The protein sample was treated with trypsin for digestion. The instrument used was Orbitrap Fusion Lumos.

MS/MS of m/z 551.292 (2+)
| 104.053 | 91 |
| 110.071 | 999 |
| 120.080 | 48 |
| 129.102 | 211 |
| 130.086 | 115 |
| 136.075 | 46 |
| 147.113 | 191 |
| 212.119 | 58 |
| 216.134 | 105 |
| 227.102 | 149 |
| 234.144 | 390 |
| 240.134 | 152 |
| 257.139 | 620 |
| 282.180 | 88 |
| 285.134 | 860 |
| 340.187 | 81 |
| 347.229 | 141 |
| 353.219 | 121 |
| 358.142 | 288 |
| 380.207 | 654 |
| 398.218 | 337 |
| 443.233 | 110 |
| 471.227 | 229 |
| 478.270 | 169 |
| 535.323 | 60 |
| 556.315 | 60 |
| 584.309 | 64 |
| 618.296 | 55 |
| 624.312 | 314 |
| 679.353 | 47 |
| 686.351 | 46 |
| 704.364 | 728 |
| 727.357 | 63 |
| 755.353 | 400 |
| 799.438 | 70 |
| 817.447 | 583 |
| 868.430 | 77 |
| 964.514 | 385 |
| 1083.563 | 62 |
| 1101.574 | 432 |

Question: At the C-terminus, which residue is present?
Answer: Lysine (K)

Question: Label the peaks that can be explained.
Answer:
- 110.071: imm. H
- 285.134: b_2
- 704.364: y_6
- 380.207: b_3-H2O
- 257.139: a_2
- 817.447: y_7
- 1101.574: p
- 755.353: b_6
- 234.144: y_2
- 964.514: y_8
- 398.218: b_3
- 624.312: b_5
- 358.142: internal-PEM
- 471.227: internal-LPEM
- 129.102: y_1-H2O
- 147.113: y_1
- 478.270: y_4
- 227.102: internal-PE
- 347.229: y_3
- 130.086: y_1-NH3
- 216.134: y_2-H2O
- 104.053: imm. M
- 340.187: internal-LPE
- 868.430: b_7
- 799.438: y_7-H2O
- 727.357: a_6
- 120.080: imm. F
- 686.351: y_6-H2O

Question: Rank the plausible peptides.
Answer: HFLPEMLSK - near certain

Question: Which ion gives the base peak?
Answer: Identity of m/z 110.071: imm. H - the immonium ion of histidine.

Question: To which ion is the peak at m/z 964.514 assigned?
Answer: m/z 964.514 represents y_8, namely the last 8 residues (FLPEMLSK), charge 1+.

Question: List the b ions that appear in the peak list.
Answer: b2, b3, b5, b6 and b7.

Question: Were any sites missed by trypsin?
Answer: No site was missed.